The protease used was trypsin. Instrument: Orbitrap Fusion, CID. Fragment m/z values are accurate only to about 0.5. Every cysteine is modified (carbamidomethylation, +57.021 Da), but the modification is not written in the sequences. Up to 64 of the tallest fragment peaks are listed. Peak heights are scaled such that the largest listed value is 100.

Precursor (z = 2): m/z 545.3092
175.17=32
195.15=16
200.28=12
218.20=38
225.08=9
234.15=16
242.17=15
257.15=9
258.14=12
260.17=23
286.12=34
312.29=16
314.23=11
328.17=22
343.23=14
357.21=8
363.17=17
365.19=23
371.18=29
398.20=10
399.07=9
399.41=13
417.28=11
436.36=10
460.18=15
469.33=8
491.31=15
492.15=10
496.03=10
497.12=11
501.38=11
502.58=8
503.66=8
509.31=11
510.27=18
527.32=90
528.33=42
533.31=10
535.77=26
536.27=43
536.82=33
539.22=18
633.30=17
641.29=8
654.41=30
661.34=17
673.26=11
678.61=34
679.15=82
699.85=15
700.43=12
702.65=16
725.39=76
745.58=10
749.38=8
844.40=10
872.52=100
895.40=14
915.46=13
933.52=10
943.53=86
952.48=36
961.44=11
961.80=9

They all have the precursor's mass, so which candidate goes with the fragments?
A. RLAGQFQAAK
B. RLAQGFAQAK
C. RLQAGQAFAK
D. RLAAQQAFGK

Answer C: RLQAGQAFAK. Count the b and y ions that match: 9 for A, 9 for B, 12 for C and 4 for D.

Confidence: high, 99%
Identified fragments: y2 at 218.20, a2 at 242.17, y3 at 365.19, b3 at 398.20, y4 at 436.36, b4 at 469.33, b5-NH3 at 509.31, parent-H2O++ at 536.27, b6 at 654.41, b7 at 725.39, b8 at 872.52, y9 at 933.52, b9 at 943.53